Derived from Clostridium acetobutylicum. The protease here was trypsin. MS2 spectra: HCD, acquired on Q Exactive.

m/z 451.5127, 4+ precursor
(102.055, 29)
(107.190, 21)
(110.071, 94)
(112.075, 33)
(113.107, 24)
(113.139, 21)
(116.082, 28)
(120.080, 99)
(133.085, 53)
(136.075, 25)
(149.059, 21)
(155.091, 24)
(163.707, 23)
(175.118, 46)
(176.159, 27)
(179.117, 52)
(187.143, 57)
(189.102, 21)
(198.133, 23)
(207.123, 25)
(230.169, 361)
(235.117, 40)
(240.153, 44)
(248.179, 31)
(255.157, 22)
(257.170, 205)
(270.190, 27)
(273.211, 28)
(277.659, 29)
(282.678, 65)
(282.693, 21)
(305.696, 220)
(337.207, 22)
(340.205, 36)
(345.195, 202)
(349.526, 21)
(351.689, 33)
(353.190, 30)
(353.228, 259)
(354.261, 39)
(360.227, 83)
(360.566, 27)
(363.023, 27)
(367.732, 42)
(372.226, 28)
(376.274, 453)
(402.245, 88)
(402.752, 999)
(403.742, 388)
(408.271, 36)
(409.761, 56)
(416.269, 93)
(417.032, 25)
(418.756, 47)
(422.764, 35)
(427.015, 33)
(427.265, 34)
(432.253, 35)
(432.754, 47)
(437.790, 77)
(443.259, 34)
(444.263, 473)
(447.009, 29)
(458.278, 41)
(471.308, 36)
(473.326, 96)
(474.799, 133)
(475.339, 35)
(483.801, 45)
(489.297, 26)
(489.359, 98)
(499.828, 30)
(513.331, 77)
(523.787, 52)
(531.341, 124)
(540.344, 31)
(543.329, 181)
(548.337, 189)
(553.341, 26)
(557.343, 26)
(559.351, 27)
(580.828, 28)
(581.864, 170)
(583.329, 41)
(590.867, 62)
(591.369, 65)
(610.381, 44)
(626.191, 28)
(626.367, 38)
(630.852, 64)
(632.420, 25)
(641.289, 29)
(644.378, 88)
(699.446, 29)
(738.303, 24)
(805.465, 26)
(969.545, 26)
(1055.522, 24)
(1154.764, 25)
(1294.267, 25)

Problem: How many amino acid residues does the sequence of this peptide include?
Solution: 11 residues in total.

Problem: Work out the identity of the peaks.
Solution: imm(H) = 110.071, whole tag = 230.169, y2++ = 257.170, y3++ = 305.696, y4-H3PO4++ = 340.205, b1 = 345.195, y6+++ = 349.526, y1 = 376.274, a2 = 416.269, parent-H3PO4++++ = 427.015, parent-H3PO4++++ M+1 = 427.265, b2 = 444.263, parent-H2O++++ = 447.009, y6-H3PO4++ = 474.799, y2 = 513.331, y6++ = 523.787, y7-H3PO4++ = 531.341, b3 = 543.329, b8-H3PO4++ = 548.337, y8-H3PO4++ = 581.864, y3 = 610.381, b4-H2O = 626.367, y8++ = 630.852, b4 = 644.378

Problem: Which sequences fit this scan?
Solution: (tmt)-DVVTILRS(ph)PHK(tmt) (confidence 99%)